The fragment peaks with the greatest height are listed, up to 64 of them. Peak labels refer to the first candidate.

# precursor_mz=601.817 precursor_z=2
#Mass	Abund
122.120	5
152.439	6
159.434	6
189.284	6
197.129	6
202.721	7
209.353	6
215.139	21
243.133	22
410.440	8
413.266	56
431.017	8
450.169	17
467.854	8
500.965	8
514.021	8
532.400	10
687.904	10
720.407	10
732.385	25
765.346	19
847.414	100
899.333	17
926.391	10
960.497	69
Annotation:
y6: 732.385
y7 +D: 847.414
y8 +I: 960.497
b2 +EI: 243.133
a2: 215.139
Assignment: EIIDESLIDR - 90%
Chemical formula: C51H87N13O20
Monoisotopic mass: 1201.6190 Da
Intensity explained: 51%
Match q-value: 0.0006
Measured neutral mass: 1201.619 Da
Order not shown by the fragments: E1-I2, E5-R10

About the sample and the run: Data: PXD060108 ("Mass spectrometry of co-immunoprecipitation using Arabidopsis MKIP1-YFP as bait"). Source species: Arabidopsis thaliana. The sample: strain: Col-0; extract: anti-YFP co-immunoprecipitate. Proteolysis was carried out with trypsin. Spectra were acquired on Q Exactive. Where isotope peaks gave a fragment's charge, it was converted to its singly charged m/z.